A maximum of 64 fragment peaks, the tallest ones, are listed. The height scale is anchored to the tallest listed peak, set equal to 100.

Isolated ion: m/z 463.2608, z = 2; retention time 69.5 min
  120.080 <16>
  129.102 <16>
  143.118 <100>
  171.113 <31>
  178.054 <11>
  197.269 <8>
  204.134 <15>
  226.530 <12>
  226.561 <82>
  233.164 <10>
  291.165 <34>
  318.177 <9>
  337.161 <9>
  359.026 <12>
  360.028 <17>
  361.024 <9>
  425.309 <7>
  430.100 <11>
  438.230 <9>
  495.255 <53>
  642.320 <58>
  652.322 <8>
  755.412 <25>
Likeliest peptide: GIIFGFSGK
Reliability: 99%
Mods: none; Molecular formula: C45H68N10O11; Calculated mass: 924.5069 Da; Precursor error: +0.2 ppm; Explained intensity: 65%; Backbone bonds with an ion: 6 of 8; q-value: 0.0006; From protein: Outer membrane protein beta-barrel domain-containing protein (CBS1_06580, A0ABX5QSJ7)
Fragment annotation:
120.080 F immonium
129.102 y1-H2O
143.118 a2
171.113 b2
204.134 y2
291.165 y3
318.177 internal IFG
438.230 y4
495.255 y5
642.320 y6
755.412 y7

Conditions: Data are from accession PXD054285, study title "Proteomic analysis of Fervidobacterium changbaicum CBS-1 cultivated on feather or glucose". Origin (species): Fervidobacterium changbaicum. Conditions of this sample: strain: CBS-1; genome: CP026721. For digestion, trypsin was used. The measurements were made on Orbitrap Exploris 480.